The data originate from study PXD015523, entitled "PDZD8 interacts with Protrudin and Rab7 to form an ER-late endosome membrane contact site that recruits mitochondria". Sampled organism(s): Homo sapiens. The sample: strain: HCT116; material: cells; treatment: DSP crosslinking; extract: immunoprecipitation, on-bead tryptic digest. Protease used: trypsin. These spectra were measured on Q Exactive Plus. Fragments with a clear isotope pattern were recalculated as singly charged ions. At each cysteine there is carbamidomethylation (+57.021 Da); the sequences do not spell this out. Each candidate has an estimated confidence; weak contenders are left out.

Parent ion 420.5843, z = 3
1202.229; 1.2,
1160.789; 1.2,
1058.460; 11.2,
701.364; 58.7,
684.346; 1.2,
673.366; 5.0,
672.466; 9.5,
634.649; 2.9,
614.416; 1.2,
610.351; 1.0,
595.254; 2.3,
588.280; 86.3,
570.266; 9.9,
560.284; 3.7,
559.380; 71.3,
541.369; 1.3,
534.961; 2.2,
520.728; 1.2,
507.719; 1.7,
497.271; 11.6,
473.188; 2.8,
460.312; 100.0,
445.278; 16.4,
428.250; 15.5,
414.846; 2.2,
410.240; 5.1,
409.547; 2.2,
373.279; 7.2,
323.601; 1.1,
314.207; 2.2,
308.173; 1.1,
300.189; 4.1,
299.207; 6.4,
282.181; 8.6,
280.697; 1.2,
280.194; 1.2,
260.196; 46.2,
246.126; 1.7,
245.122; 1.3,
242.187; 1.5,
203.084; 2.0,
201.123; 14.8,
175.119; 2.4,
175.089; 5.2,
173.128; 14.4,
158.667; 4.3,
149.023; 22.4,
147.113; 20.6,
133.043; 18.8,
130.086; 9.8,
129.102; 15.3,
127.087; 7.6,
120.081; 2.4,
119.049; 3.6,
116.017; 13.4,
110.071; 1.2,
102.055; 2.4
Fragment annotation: y1 +K (147.113); y2 +L (260.196); y3 +I (373.279); y4 +S (460.312); y5 +V (559.380); y5 2+ (280.194); y6 +L (672.466); b3 +KGL (299.207); b4 +E (428.250); b5 +C (588.280); b6 +L (701.364); y1-H2O (129.102); y1-NH3 (130.086); y2-H2O (242.187); y5-H2O (541.369); b3-NH3 (282.181); b4-H2O (410.240); b5-H2O (570.266); a5 (560.284); a6 (673.366); SI-CO internal (173.128); SI internal (201.123); LVS internal (300.189); SIL internal (314.207); immonium E (102.055); immonium C(cam) (133.043)
Proposed sequence: KGLECLVSILK, probability 99%
PTMs: only the fixed ones; Formula: C56H102N14O16S; Precursor mass error: -0.7 ppm; Matched intensity: 80%; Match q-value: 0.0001; Precursor neutral mass: 1258.731 Da